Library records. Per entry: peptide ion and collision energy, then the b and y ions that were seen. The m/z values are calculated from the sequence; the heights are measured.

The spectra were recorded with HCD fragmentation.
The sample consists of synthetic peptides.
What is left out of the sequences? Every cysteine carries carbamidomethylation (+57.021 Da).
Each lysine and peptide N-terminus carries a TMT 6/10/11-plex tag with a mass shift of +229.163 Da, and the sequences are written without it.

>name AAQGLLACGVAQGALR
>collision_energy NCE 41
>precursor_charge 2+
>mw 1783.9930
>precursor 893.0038
mass/charge	Relative [%]	assignment
175.119	67	y1+
288.203	8	y2+
301.207	100	b1+
359.240	5	y3+
372.244	69	b2+
416.262	16	y4+
500.303	51	b3+
544.320	11	y5+
557.324	78	b4+
615.357	17	y6+
670.409	83	b5+
714.426	8	y7+
771.447	21	y8+
783.493	46	b6+
854.530	31	b7+
931.478	21	y9+
1002.515	37	y10+
1014.560	11	b8+
1071.582	25	b9+
1115.599	31	y11+
1170.650	10	b10+
1228.683	10	y12+
1241.687	7	b11+
1285.704	34	y13+
1369.746	2	b12+
1413.763	15	y14+
1426.767	1	b13+
1484.800	24	y15+
END

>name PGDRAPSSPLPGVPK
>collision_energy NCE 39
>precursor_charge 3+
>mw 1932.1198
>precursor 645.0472
mass/charge	Relative [%]	assignment
237.168	6	y2++
328.190	7	b4++
376.276	14	y1+
455.751	3	b7++
473.328	100	y2+
499.271	16	b3+
547.793	11	b9++
604.335	16	b10++
629.418	7	y4+
652.862	2	b11++
655.372	2	b4+
681.372	15	b12++
717.935	5	y12++
726.471	26	y5+
730.907	3	b13++
997.526	2	b8+
1207.663	3	b10+
1361.737	1	b12+
END

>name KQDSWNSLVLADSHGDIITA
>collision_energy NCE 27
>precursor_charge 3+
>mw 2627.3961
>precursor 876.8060
mass/charge	Relative [%]	assignment
191.103	50	y2+
415.760	100	b3++
609.338	50	b6++
652.854	50	b7++
709.396	100	b8++
758.930	100	b9++
815.472	75	b10++
850.990	50	b11++
908.504	100	b12++
952.020	25	b13++
1106.574	25	b16++
1163.116	50	b17++
1219.658	50	b18++
END

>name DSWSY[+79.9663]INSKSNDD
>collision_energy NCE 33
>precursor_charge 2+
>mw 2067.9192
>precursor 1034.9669
mass/charge	Relative [%]	assignment
345.197	79	b1+
432.229	36	b2+
618.308	27	b3+
705.341	17	b4+
807.405	11	y5+
810.397	27	b9++
853.913	5	b10++
894.437	20	y6+
910.935	21	b11++
948.370	17	b5+
968.448	100	b12++
1008.480	24	y7+
1061.454	16	b6+
1121.564	10	y8+
1175.497	8	b7+
1364.593	4	y9+
1451.625	9	y10+
END

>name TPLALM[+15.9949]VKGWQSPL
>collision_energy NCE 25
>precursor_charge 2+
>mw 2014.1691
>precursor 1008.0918
mass/charge	Relative [%]	assignment
331.218	33	b1+
842.987	33	y13++
850.502	50	b11++
894.018	100	b12++
END

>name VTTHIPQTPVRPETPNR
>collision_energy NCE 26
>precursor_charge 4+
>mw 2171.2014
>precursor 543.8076
mass/charge	Relative [%]	assignment
334.700	40	b4++
391.242	17	b5++
464.585	33	y12+++
487.262	1	y4+
502.279	3	y13+++
531.334	5	b3+
533.294	4	y9++
583.817	6	y10++
647.847	4	y11++
668.393	19	b4+
696.373	100	y12++
752.915	4	y13++
781.477	11	b5+
END

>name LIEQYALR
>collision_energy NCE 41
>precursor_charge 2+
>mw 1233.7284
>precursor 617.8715
mass/charge	Relative [%]	assignment
175.119	100	y1+
288.203	9	y2+
343.254	64	b1+
359.240	10	y3+
456.338	41	b2+
522.303	10	y4+
585.381	67	b3+
650.362	31	y5+
713.440	97	b4+
779.405	17	y6+
876.503	37	b5+
892.489	28	y7+
947.540	17	b6+
END

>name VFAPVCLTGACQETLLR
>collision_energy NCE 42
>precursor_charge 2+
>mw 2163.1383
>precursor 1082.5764
mass/charge	Relative [%]	assignment
175.119	32	y1+
288.203	5	y2+
329.239	100	b1+
401.287	4	y3+
476.307	81	b2+
502.335	15	y4+
547.344	39	b3+
631.377	3	y5+
644.397	4	b4+
743.465	10	b5+
759.436	3	y6+
903.496	6	b6+
919.467	1	y7+
990.504	2	y8+
1016.580	2	b7+
1047.525	6	y9+
1148.573	5	y10+
1174.649	2	b9+
1261.657	3	y11+
1421.688	4	y12+
1520.756	2	y13+
1617.809	7	y14+
1688.846	2	y15+
END

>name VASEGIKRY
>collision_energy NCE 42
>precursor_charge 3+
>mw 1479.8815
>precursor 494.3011
mass/charge	Relative [%]	assignment
182.081	9	y1+
329.239	46	b1+
338.182	9	y2+
400.276	49	b2+
433.276	35	y5++
487.308	63	b3+
541.314	6	y7++
572.361	23	b7++
576.832	27	y8++
616.350	57	b4+
673.372	100	b5+
786.456	20	b6+
865.546	12	y5+
994.588	7	y6+
1081.620	13	y7+
1152.657	36	y8+
END